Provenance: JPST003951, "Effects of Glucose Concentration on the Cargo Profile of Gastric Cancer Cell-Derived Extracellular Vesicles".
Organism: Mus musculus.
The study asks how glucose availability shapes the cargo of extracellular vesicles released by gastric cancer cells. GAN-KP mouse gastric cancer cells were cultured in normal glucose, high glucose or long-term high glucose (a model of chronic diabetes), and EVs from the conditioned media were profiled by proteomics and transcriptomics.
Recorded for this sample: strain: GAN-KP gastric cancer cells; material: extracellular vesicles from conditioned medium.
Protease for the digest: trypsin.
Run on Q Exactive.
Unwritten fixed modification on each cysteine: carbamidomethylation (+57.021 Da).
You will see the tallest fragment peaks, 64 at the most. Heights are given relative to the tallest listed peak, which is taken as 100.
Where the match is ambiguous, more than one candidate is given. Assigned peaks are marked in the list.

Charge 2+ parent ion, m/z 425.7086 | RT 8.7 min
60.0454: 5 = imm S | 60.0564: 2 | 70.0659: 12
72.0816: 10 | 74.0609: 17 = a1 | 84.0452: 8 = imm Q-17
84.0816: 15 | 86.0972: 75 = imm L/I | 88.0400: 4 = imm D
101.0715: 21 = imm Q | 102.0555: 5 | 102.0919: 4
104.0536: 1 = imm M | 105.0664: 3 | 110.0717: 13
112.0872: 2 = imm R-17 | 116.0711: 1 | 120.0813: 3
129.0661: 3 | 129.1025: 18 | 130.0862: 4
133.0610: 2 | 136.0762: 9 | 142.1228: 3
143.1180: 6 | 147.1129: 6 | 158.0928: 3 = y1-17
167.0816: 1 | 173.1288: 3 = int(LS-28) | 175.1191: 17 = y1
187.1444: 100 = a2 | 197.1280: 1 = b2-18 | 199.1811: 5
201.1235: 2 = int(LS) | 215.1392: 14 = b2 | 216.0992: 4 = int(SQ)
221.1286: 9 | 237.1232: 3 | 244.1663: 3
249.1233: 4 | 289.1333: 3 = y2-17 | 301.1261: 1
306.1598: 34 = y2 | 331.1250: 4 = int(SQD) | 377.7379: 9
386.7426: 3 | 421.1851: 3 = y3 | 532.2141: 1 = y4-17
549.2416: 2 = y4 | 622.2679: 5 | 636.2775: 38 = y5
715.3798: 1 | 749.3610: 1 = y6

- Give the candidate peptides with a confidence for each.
  1. TLSQDMR [99%]